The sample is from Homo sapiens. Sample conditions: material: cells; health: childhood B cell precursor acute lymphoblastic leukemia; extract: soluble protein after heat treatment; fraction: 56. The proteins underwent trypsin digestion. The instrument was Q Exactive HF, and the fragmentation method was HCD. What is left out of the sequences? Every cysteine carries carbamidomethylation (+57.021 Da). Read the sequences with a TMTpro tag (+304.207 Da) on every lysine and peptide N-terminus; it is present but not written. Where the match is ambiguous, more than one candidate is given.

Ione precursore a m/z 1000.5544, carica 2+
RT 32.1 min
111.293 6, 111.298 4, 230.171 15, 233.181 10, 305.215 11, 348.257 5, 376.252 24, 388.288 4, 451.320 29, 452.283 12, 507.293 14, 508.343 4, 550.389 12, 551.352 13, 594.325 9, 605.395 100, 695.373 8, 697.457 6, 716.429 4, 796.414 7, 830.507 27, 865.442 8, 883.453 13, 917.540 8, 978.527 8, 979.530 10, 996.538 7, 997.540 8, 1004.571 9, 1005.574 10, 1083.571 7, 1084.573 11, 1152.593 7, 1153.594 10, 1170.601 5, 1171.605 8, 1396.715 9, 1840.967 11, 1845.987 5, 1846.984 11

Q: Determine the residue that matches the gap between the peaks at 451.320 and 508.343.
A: The separation is 57.023, consistent with glycine (G) at residue mass 57.021.

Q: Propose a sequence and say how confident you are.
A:
1) AMSTTSISSPQPGK 0.99

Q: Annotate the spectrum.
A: y1 (451.320), y2 (508.343), y3 (605.395), y5 (830.507), y6 (917.540), y7 (1004.571), b1 (376.252), b2 (507.293), b3 (594.325), b4 (695.373), b5 (796.414), b6 (883.453), b7 (996.538), b8 (1083.571), b9 (1170.601), y4-NH3 (716.429), b6-H2O (865.442), b7-H2O (978.527), b9-H2O (1152.593), a1 (348.257), cleaved tag (305.215), b7-H2O isotope (979.530), b7 isotope (997.540), y7 isotope (1005.574)

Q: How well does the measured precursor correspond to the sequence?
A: We calculate m/z 1000.5525, so the error is +1.9 ppm.

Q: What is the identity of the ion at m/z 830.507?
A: The annotation at m/z 830.507 is y5, which stands for the last 5 residues (PQPGK), charge 1+.